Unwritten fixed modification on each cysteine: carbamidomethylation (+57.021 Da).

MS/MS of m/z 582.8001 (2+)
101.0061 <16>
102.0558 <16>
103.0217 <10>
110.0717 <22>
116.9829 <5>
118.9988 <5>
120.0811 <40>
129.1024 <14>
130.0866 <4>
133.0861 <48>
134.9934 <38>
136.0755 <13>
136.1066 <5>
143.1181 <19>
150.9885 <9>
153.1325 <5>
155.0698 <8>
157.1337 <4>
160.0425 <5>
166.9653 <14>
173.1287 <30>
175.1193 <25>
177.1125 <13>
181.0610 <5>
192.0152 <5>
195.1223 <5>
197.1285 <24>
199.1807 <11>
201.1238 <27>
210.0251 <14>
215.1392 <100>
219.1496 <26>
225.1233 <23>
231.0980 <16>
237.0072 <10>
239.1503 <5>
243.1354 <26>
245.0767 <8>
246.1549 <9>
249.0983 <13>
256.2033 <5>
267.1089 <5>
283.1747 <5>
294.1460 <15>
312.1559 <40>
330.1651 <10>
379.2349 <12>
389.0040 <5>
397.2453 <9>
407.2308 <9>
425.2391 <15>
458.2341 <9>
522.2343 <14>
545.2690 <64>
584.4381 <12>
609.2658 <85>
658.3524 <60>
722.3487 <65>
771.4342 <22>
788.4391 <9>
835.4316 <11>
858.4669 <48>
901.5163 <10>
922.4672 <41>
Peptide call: ELSLLSEM(+15.99)AR - 99%
PTMs: oxidation on M8
Molecular formula: C48H85N13O18S
Theoretical neutral mass: 1163.5856 Da
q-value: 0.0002
Protein match: RE1-silencing transcription factor (Rest, Q8VIG1)
Residues: 806-815
Measured neutral mass: 1163.586 Da
Residues whose order the peaks leave open: E1-L2, E7-M8
Marked peaks: a1 (102.0558), y1 (175.1193), a2 (215.1392), b2-H2O (225.1233), b2 (243.1354), y2 (246.1549), b3-H2O (312.1559), b3 (330.1651), b4-H2O (425.2391), y4-CH4SO (458.2341), y4 (522.2343), y5-CH4SO (545.2690), y5 (609.2658), y6-CH4SO (658.3524), y6 (722.3487), y7-CH4SO (771.4342), y7 (835.4316), y8-CH4SO (858.4669), y8 (922.4672)

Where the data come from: Taxon: Mus musculus. Recorded for this sample: material: embryonic stem cells; silac mix: Tet1 FLAG IP (light) vs empty vector IP (heavy). Proteolysis was carried out with trypsin. The instrument in this experiment was LTQ Orbitrap Velos; ions were fragmented by HCD.